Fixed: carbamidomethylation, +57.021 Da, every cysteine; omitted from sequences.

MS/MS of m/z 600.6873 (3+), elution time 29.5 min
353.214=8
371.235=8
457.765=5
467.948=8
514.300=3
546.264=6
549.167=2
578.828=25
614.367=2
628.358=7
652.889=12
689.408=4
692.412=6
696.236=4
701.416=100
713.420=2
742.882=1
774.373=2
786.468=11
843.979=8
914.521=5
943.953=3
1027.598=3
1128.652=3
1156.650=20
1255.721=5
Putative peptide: LREIRT(-h2o)YLDLVIEGK - 0.20; LRE(-h2o)IRTYLDLVIEGK - 0.15; something unlisted - 0.65
Marked peaks, taking the likeliest candidate: 701.416 y12++, 843.979 y14++, 371.235 a3, 628.358 b10++, 692.412 y12-H2O++, 1255.721 b10, 457.765 b7++, 914.521 b7, 514.300 b8++, 1027.598 b8

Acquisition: organism=Arabidopsis thaliana. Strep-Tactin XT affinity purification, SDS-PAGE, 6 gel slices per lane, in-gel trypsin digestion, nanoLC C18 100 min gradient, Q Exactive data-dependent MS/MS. Experimental condition: material: rosette leaf, StrepTactin affinity eluate. Digested with trypsin. Acquisition instrument: Q Exactive.